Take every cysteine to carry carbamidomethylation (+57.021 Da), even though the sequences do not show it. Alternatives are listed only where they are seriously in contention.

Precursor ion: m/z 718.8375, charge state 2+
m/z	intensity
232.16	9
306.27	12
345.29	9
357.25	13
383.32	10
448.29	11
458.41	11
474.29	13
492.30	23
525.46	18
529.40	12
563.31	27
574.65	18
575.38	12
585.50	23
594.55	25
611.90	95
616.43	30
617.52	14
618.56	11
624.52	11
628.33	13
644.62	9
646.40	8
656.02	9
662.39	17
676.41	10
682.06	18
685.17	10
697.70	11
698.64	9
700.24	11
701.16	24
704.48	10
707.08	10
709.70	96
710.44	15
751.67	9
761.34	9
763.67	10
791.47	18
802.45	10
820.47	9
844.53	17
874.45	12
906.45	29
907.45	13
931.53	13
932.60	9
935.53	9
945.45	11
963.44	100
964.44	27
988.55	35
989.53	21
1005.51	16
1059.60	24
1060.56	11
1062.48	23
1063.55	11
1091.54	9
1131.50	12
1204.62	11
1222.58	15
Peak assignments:
306.27 y2+
357.25 b3-H2O+
474.29 b4+
492.30 y3+
563.31 y4+
611.90 y10++
628.33 b6-H2O+
646.40 b6+
662.39 y11++
676.41 y5+
709.70 prec-H2O++
761.34 b7+
791.47 y6+
874.45 b8+
906.45 y7+
907.45 y7+ isotope
945.45 b9+
963.44 y8+
964.44 y8+ isotope
1062.48 y9+
1063.55 y9+ isotope
1131.50 b10+
1222.58 y10+
Top candidate: ITCVGDDIAWMR
P(correct): 0.99
Next best: none found
Modified residues: only the fixed ones
Formula: C61H97N17O19S2
Intensity explained: 51%
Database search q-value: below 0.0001
Neutral mass: 1435.660 Da

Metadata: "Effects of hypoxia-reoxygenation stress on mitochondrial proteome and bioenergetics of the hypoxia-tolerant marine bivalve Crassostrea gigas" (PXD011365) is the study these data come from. Organism(s): Magallana gigas. Conditions of this sample: material: gill mitochondria; extract: phosphoprotein-enriched mitochondrial proteins. Protein cleavage by trypsin. The fragment scans are low resolution (about ±0.5 m/z).